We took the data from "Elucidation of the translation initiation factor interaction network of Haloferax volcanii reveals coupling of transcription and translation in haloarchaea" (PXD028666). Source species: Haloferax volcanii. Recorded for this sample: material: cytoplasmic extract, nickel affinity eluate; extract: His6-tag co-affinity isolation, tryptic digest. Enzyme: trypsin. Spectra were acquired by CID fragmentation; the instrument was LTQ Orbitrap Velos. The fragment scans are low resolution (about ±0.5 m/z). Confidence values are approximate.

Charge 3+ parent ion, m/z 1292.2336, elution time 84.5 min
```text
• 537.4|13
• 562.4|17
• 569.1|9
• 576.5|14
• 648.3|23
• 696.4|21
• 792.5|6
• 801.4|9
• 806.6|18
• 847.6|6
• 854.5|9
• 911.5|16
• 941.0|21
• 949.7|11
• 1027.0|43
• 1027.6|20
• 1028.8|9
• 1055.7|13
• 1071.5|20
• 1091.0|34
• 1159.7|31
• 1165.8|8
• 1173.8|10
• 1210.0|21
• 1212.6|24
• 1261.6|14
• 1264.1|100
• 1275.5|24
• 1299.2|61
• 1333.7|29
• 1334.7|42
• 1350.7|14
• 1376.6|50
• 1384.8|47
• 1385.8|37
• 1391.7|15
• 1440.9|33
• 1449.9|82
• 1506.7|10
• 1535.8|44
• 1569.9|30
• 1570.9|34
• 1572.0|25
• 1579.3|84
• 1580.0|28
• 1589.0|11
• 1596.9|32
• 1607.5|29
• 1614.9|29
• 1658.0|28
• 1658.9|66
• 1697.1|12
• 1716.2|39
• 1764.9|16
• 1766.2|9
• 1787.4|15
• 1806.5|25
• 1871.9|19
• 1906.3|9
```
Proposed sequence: AADSTDSASTAETAATDEVEADGSDDLDHPPAVSSAIER
ID confidence: good, 90%
Not ruled out: nothing close
Share of listed intensity explained: 23% | Bonds covered: 12 of 38 | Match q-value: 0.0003 | From protein: Helix-turn-helix domain-containing protein (JK351_09990, A0A8T5CPV2) | Residues: 95-133 | Species: Haloferax volcanii | Measured neutral mass: 3873.679 Da | Order not fixed by the main ion series: A1-D6, A8-S9, T10-E12, T13-A15, D17-E18, V19-A21, G23-D25, L27-V33, S34-R39
Peak labels:
- b7, 648.3
- y13(2+), 696.4
- b9, 806.6
- y9-H2O, 911.5
- y18(2+), 941.0
- b22(2+), 1055.7
- y21(2+), 1091.0
- y23(2+), 1212.6
- y12-NH3 or b14-H2O, 1261.6
- b15, 1350.7
- y27(2+), 1384.8
- y13, 1391.7
- y14, 1506.7
- y31-H2O(2+), 1569.9
- b33(2+), 1607.5
- y33(2+), 1658.0